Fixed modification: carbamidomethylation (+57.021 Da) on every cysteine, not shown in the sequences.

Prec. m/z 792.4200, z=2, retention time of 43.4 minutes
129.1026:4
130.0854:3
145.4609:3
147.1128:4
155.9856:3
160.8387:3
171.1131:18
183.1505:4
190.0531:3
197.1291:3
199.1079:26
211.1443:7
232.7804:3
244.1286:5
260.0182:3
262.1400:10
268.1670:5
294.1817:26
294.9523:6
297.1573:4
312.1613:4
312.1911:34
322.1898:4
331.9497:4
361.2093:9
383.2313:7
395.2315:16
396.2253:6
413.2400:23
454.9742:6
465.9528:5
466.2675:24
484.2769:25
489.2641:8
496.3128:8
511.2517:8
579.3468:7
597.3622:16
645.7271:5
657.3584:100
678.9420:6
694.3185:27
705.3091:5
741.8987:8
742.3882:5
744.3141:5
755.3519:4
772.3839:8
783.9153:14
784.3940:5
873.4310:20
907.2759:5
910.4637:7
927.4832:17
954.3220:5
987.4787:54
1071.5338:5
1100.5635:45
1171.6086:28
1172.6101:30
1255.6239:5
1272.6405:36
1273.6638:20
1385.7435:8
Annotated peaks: y1 +K = 147.11 | y2 +N[Deamidated] = 262.14 | y3 +V = 361.21 | y5 +GA = 489.26 | y7 +PA = 657.36 | y8 +D = 772.38 | y9 +T = 873.43 | y10 +N = 987.48 | y11 +L = 1100.56 | y12 +A = 1171.61 | y13 +T = 1272.64 | y14 +L = 1385.74 | y15^2+ +P = 741.90 | b2 +TP = 199.11 | b3 +L = 312.19 | b4 +T = 413.24 | b5 +A = 484.28 | b6 +L = 597.36 | b9 +NTD = 927.48 | y1-18 = 129.10 | y1-17 = 130.09 | y2-18 = 244.13 | y8-17 = 755.35 | y13-17 = 1255.62 | b3-18 = 294.18 | b4-18 = 395.23 | b5-18 = 466.27 | b6-18 = 579.35 | b9-17 = 910.46 | a2 = 171.11 | internal-PL-28 = 183.15 | internal-PL = 211.14 | internal-PAGA = 297.16 | internal-PLTA = 383.23 | internal-PAGAV = 396.23 | internal-PLTAL = 496.31 | internal-PAGAVN[Deamidated] = 511.25 | y12 M+1 = 1172.61
Sequence: TPLTALNTDPAGAVN[Deamidated]K
Conf.: confident, 99%
Modified residues: deamidation on N15; Chemical formula: C68H114N18O25; Calculated mass: 1582.8203 Da; Precursor mass error: +3.3 ppm; Matched intensity: 81%; Observed mass: 1582.825 Da; Residues the ladder does not order: P10-A11, G12-A13

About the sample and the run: Taxonomy: Homo sapiens. Protein cleavage by trypsin. Fragmentation by HCD.